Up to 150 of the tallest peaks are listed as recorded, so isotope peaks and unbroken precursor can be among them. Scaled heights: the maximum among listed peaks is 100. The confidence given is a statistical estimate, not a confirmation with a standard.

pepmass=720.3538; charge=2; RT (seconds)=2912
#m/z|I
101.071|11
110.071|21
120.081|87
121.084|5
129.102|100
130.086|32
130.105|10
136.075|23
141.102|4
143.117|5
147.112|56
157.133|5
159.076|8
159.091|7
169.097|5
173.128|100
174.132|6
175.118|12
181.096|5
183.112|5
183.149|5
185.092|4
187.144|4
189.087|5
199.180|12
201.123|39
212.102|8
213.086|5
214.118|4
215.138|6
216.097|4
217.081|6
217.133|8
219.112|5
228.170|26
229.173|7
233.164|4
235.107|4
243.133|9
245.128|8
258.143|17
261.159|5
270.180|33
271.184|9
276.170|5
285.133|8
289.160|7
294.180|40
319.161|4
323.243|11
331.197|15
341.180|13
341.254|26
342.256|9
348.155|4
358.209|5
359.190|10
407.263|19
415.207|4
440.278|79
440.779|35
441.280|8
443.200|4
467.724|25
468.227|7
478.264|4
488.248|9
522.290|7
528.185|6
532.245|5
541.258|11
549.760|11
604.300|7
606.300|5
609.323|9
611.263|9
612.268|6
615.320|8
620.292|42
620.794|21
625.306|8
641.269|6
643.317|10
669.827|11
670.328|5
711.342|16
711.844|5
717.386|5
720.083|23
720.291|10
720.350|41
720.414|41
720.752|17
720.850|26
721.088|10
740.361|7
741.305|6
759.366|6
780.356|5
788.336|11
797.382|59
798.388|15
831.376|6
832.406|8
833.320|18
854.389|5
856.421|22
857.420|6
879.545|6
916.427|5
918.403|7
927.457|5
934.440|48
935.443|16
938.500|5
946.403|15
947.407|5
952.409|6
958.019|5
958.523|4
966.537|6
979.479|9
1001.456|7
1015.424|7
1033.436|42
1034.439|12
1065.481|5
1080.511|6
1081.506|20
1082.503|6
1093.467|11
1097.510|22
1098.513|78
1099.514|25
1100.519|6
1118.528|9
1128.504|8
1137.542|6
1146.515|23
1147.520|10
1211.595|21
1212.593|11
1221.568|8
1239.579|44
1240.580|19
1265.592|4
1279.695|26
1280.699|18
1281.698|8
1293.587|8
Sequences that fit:
1) TVGTFHGMSDLFK (near certain)
Mods: none; Elemental formula: C65H98N16O19S; Theoretical neutral mass: 1438.6915 Da; Precursor error: +1.1 ppm; Intensity explained: 55%; From protein: Guanylate cyclase (LOC116296150, A0A6P8HXB2); Position in protein: 161-173; Precursor neutral mass: 1438.693 Da; Order not shown by the fragments: none
Identified fragments:
110.071: imm H
120.081: imm F
121.084: imm F isotope
129.102: y1-H2O
130.086: y1-NH3
130.105: y1-H2O isotope
147.112: y1
159.076: internal GT
173.128: a2
174.132: a2 isotope
183.112: b2-H2O
201.123: b2
233.164: internal LF-CO
258.143: b3
261.159: internal LF
276.170: y2-H2O
285.133: internal FH
294.180: y2
331.197: a4
341.180: b4-H2O
359.190: b4
407.263: y3
443.200: internal GTFH
467.724: y8++
468.227: y8++ isotope
488.248: b5-H2O
522.290: y4
541.258: y9++
609.323: y5
615.320: a6
620.292: y11++
620.794: y11++ isotope
625.306: b6-H2O
643.317: b6
669.827: y12++
670.328: y12++ isotope
711.342: precursor-H2O++
711.844: precursor-H2O++ isotope
720.350: precursor++
720.850: precursor++ isotope
740.361: y6
780.356: y7-NH3
797.382: y7
798.388: y7 isotope
831.376: b8
916.427: y8-H2O
918.403: b9
934.440: y8
935.443: y8 isotope
1015.424: b10-H2O
1033.436: b10
1034.439: b10 isotope
1081.506: y9
1082.503: y9 isotope
1118.528: a11
1128.504: b11-H2O
1146.515: b11
1147.520: b11 isotope
1221.568: y11-H2O
1239.579: y11
1240.580: y11 isotope
1265.592: a12
1293.587: b12

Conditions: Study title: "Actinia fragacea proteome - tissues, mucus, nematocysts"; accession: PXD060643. This sample is of Actinia fragacea origin. Sample details: extract: SDT buffer protein extract, trypsin digest. The peptides result from digestion with trypsin. Acquisition was done on Q Exactive HF.